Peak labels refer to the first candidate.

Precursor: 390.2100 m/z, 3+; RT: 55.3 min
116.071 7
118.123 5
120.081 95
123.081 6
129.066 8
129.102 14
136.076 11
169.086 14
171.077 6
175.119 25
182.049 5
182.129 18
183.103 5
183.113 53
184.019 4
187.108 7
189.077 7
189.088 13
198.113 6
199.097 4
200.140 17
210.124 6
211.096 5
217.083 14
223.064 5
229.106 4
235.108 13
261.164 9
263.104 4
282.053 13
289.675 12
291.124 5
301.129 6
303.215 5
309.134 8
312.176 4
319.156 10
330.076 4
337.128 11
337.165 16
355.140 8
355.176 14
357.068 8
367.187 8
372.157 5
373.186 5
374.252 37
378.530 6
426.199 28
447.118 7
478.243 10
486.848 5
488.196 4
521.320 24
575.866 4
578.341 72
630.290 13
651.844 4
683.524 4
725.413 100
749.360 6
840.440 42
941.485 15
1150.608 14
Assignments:
| m/z | ion |
|---|---|
| 175.119 | y1 |
| 303.215 | y2 |
| 374.252 | y3 |
| 521.320 | y4 |
| 261.164 | y4²⁺ |
| 578.341 | y5 |
| 289.675 | y5²⁺ |
| 725.413 | y6 |
| 840.440 | y7 |
| 941.485 | y8 |
| 210.124 | b2-H2O |
| 426.199 | b4-H2O |
| 630.290 | b6-H2O |
| 200.140 | a2 |
| 189.088 | TD-CO internal |
| 217.083 | TD internal |
| 235.108 | DF-CO internal |
| 263.104 | DF internal |
| 120.081 | imm F |
Candidate sequences:
1) QVTDFGFAKR 0.99
Chemical formula: C53H81N15O15
Calculated monoisotopic mass: 1167.6037 Da
Precursor error: +3.9 ppm
Matched intensity: 58%
Cleavages seen: 8 of 9
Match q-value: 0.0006
Order not shown by the fragments: Q1-V2

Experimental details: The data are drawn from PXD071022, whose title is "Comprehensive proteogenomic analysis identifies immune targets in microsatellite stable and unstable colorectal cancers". The sample under study is from Homo sapiens. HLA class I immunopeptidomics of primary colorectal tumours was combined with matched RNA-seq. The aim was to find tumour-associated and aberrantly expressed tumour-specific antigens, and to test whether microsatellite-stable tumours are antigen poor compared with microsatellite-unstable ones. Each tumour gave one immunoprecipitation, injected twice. Sample details: material: primary tumor tissue (colon); clinical group: colorectal adenocarcinoma; extract: HLA class I peptides (W6/32 immunoprecipitation). No protease digestion was performed before the peptides were measured. Acquisition was done on Orbitrap Ascend.